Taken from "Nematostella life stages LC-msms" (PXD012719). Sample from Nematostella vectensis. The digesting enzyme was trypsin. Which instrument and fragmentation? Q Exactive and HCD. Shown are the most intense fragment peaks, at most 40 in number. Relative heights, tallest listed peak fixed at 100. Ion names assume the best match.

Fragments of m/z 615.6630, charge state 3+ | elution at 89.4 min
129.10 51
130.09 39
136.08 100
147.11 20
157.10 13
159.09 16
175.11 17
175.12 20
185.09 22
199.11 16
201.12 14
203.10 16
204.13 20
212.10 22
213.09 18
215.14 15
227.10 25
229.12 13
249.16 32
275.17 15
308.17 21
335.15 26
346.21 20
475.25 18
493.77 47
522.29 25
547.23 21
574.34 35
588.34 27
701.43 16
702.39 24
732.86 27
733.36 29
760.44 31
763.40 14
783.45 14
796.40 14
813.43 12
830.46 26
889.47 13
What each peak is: 147.11 (y1 +K) | 204.13 (y2 +G) | 275.17 (y3 +A) | 346.21 (y4 +A) | 475.25 (y5 +E) | 588.34 (y6 +L) | 701.43 (y7 +L) | 830.46 (y8 +E) | 203.10 (b2 +TT) | 129.10 (y1-H2O) | 130.09 (y1-NH3) | 813.43 (y8-NH3) | 185.09 (b2-H2O) | 175.11 (a2)
Best candidate: TTATHDKFLELLEAAGK
Confidence: very strong
Molecular formula: C82H133N21O27
Precursor error: -0.4 ppm
Matched intensity: 33%